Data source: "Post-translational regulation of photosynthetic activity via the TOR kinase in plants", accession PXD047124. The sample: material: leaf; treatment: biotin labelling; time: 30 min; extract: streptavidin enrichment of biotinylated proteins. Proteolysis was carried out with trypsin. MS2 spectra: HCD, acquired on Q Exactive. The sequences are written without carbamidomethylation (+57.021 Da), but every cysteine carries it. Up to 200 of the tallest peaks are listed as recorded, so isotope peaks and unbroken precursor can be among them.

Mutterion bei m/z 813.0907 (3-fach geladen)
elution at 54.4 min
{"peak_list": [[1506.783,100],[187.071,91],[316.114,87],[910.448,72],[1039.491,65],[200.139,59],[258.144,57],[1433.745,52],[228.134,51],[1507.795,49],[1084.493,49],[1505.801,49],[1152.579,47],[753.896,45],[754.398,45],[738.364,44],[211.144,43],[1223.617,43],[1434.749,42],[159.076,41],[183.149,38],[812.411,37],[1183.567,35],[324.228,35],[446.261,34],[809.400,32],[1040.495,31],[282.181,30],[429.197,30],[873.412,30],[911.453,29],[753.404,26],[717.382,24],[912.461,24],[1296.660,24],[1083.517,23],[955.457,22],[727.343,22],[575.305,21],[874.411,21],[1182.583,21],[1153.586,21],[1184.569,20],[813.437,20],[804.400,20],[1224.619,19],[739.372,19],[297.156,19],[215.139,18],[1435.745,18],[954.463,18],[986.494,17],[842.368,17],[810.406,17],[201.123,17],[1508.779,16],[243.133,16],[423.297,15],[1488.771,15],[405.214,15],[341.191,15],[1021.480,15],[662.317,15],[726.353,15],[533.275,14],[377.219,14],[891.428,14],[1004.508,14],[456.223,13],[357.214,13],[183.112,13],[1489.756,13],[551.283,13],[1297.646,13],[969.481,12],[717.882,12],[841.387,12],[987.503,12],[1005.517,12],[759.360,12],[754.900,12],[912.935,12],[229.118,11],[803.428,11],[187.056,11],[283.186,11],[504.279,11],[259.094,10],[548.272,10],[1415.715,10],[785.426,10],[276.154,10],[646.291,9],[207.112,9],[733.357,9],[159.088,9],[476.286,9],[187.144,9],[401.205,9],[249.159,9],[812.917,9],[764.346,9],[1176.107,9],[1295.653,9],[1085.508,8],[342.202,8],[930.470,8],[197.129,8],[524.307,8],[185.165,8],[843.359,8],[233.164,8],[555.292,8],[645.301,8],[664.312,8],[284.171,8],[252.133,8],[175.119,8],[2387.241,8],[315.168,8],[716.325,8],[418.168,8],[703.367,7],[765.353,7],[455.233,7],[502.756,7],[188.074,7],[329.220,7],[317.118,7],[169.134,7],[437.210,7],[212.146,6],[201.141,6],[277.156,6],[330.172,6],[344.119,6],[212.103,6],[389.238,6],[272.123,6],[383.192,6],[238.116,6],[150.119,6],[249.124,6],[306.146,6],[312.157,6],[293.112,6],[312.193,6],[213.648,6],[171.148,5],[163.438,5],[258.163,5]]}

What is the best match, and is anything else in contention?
{"NLSFAEAASLPLAIETAYEGLEK": "high, 99%"}

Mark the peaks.
a(2) (200.139), a(2) iso1 (201.141), b(2) (228.134), y(2)-H2O (258.144), internal AEA (272.123), y(2) (276.154), internal PLA (282.181), internal PLA iso1 (283.186), b(3)-H2O (297.156), internal SFA (306.146), b(3) (315.168), internal LPL (324.228), y(3) (389.238), y(7)++ (405.214), internal EGLE (429.197), y(4) (446.261), internal PLAIE (524.307), b(5) (533.275), y(5) (575.305), b(6)-NH3 (645.301), b(6) (662.317), b(7)-NH3 (716.325), y(13)++ (717.382), y(13)++ iso1 (717.882), b(7) (733.357), y(6) (738.364), y(6) iso1 (739.372), b(8) (804.400), y(7) (809.400), y(7) iso1 (810.406), b(9)-H2O (873.412), b(9)-H2O iso1 (874.411), b(9) (891.428), y(8) (910.448), y(8) iso1 (911.453), y(8) iso2 (912.461), b(10)-H2O (986.494), b(10)-H2O iso1 (987.503), b(10) (1004.508), b(10) iso1 (1005.517), y(9)-H2O (1021.480), y(9) (1039.491), y(9) iso1 (1040.495), y(10) (1152.579), y(10) iso1 (1153.586), y(11) (1223.617), y(11) iso1 (1224.619), y(13)-H2O (1415.715), y(13) (1433.745), y(13) iso1 (1434.749), y(13) iso2 (1435.745)

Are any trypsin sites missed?
The peptide contains none.

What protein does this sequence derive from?
2-methylene-furan-3-one reductase (LOC104214421, A0A1U7VKK3, Nicotiana sylvestris), residues 201 to 223 (not unique: other genes encoding it, 2).

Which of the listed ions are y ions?
y2, y3, y4, y5, y6, y7, y8, y9, y10, y11 and y13.

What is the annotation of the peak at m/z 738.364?
m/z 738.364 is identified as y(6), representing the last 6 residues (YEGLEK), charge 1+.